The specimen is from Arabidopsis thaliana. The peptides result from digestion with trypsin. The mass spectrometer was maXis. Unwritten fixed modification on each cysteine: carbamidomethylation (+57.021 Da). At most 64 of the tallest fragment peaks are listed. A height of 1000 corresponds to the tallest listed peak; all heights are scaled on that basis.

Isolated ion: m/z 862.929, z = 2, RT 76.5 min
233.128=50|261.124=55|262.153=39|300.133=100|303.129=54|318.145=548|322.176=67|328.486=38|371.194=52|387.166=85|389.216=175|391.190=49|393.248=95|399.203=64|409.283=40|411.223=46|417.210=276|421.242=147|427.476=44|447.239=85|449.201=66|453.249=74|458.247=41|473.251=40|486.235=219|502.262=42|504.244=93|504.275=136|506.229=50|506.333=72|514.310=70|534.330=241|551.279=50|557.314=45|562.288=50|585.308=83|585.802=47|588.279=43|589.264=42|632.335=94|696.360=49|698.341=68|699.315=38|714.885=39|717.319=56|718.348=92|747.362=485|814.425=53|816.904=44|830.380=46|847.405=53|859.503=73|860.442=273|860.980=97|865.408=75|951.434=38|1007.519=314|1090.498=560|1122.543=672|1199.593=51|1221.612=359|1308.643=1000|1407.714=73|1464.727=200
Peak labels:
262.15,y2 +SR
504.28,y4 +EL
632.34,y5 +Q
747.36,y6 +D
860.44,y7 +I
1007.52,y8 +F
1122.54,y9 +D
1221.61,y10 +V
1308.64,y11 +S
1407.71,y12 +V
1464.73,y13 +G
261.12,b2 +[Acetyl]-AF
318.15,b3 +G
417.21,b4 +V
504.24,b5 +S
718.35,b7 +VD
865.41,b8 +F
300.13,b3-H2O
399.20,b4-H2O
486.24,b5-H2O
585.31,b6-H2O
847.41,b8-H2O
233.13,a2
389.22,a4
371.19,QEL internal
449.20,SVDF internal
Best candidate: [Acetyl]-AFGVSVDFIDQELSR [85%]
PTMs: acetylation on the N-terminus; Formula: C77H117N19O26; Calculated monoisotopic mass: 1723.8417 Da; Matched intensity: 66%; Bond coverage: 11 of 14; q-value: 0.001